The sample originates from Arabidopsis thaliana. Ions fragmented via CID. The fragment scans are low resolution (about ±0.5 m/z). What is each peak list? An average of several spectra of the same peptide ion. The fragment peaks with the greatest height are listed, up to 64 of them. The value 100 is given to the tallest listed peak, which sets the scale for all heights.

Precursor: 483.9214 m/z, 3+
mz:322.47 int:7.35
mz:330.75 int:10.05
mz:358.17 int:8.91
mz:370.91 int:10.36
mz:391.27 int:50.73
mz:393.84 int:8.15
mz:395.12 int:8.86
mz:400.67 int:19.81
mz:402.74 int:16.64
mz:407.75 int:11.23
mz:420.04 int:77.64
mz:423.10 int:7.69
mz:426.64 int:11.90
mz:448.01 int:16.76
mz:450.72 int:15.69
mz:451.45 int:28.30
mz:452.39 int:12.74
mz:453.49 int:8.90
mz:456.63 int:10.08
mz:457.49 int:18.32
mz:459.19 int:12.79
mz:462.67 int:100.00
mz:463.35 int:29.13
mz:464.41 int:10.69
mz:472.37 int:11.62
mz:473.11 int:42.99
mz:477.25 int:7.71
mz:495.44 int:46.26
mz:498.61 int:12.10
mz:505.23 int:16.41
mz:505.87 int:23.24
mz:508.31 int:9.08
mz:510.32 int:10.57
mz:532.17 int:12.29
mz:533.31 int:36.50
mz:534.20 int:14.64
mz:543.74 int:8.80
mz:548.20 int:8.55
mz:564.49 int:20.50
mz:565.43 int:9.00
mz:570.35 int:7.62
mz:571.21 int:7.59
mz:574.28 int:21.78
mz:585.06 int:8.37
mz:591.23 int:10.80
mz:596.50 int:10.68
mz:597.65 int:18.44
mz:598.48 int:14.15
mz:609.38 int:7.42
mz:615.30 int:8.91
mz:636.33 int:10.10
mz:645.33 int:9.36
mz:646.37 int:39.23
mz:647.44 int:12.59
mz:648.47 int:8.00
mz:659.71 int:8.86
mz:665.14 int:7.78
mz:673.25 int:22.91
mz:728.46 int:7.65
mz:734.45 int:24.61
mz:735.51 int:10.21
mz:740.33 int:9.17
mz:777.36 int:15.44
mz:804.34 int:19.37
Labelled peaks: 459.19: y3 +HM(ox)R | 574.28: y4 +D | 673.25: y5 +V | 804.34: y6 +M | 402.74: y6^2+ | 533.31: b2 +(itraq8)-DI | 646.37: b3 +I | 777.36: b4 +M | 534.20: b2 iso1 | 647.44: b3 iso1
Proposed peptide: (itraq8)-DIIMVDHM(ox)R (prob. 99%)
Chemical formula: C54[13C]7H104N17[15N]O18S2
Calculated monoisotopic mass: 1448.7423 Da
Backbone bonds with an ion: 5 of 8
Order not shown by the fragments: D1-I2, H7-R9